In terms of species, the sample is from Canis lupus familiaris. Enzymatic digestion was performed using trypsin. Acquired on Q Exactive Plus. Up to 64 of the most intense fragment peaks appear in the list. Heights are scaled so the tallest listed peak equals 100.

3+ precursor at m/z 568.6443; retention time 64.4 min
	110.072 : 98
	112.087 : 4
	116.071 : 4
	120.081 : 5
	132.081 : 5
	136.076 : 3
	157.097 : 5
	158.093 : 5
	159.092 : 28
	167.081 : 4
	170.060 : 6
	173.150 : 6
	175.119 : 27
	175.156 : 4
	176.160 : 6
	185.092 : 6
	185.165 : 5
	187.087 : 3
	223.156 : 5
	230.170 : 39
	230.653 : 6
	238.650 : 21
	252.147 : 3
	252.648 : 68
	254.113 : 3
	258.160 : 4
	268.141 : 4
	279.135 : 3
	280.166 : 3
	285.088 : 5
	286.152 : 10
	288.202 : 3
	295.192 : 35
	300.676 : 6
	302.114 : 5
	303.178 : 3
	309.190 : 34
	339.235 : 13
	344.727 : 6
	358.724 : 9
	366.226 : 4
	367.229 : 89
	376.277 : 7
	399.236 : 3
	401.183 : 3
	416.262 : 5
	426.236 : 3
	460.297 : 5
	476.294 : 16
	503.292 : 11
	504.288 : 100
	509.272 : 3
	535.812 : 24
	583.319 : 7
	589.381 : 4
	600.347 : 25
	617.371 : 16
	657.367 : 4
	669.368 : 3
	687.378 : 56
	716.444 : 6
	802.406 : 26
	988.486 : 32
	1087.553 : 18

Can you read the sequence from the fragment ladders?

The precursor m/z of 568.6443 at charge 3+ translates to a neutral mass of 1702.911 Da.

The y-ion series, read from the C-terminus, with a start of 19.018 (water plus a proton):
y1 175.119: +156.101 = R
y2 303.178: +128.059 = Q
y3 416.262: +113.084 = L/I
y4 503.292: +87.030 = S
y5 600.347: +97.055 = P
y6 687.378: +87.031 = S
y7 802.406: +115.028 = D
y8 988.486: +186.080 = W
y9 1087.553: +99.067 = V
Delta (MH+ - last y): 616.37 = a gap of unknown composition

Starting from a proton (1.007), the b series reads from the N-terminus:
b1 367.229: +366.222 = H with the terminal +229.16
b2 504.288: +137.059 = H
b3 617.371: +113.083 = L/I
b4 716.444: +99.073 = V

The match is the peptide (tmt)-HHIVWDSPSLQR. Its calculated mass is 1702.911 Da. Telling L from I takes more than these masses.

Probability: 99%
Fragment annotation: 110.072: imm H, 112.087: imm R-NH3, 157.097: internal SP-CO, 158.093: y1-NH3, 159.092: imm W, 167.081: internal SP-H2O, 175.119: y1, 185.092: internal SP, 230.170: intact tag, 252.648: b2(2+), 286.152: y2-NH3, 300.676: y5(2+), 302.114: internal WD, 303.178: y2, 309.190: b3(2+), 339.235: a1, 358.724: b4(2+), 367.229: b1, 399.236: y3-NH3, 401.183: internal VWD, 416.262: y3, 426.236: internal PSLQ, 476.294: a2, 503.292: y4, 504.288: b2, 509.272: b6(2+), 583.319: y5-NH3, 589.381: a3, 600.347: y5, 617.371: b3, 669.368: y6-H2O, 687.378: y6, 716.444: b4, 802.406: y7, 988.486: y8, 1087.553: y9